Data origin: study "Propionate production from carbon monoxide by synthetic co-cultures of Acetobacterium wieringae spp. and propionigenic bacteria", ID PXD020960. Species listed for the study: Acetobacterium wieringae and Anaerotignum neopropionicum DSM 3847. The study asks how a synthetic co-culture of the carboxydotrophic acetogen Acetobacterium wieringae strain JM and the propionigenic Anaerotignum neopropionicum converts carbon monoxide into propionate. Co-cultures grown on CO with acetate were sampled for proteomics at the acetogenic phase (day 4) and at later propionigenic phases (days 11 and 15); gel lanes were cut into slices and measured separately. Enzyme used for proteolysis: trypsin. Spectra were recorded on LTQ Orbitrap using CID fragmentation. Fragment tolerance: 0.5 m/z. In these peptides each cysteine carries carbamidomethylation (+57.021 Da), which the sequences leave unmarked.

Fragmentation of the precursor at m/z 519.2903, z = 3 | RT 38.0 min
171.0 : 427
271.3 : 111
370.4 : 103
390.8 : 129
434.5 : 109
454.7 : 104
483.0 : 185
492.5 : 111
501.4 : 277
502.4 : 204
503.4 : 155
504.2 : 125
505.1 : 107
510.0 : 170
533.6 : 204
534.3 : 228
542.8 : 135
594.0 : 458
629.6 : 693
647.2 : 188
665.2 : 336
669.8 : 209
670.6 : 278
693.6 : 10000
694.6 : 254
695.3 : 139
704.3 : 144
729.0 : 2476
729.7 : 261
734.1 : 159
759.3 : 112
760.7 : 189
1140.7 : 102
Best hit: VAGAAIQWLRDEVK
Confidence in the match: 99%
Modified residues: none
Chemical formula: C70H114N20O20
Calculated monoisotopic mass: 1554.8518 Da
Matched intensity: 77%
Bonds covered: 6 of 13
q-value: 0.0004
Protein: Glycerol kinase (glpK, A0A5D0WH57)
Position in protein: 304-317
Organism: Acetobacterium wieringae
Measured neutral mass: 1554.849 Da
Order not shown by the fragments: I6-R10, D11-K14
Fragment ions: 594.0 y9^2 | 629.6 y10^2 | 665.2 y11^2 | 693.6 y12^2 | 729.0 y13^2 | 171.0 b2 | 534.3 b10^2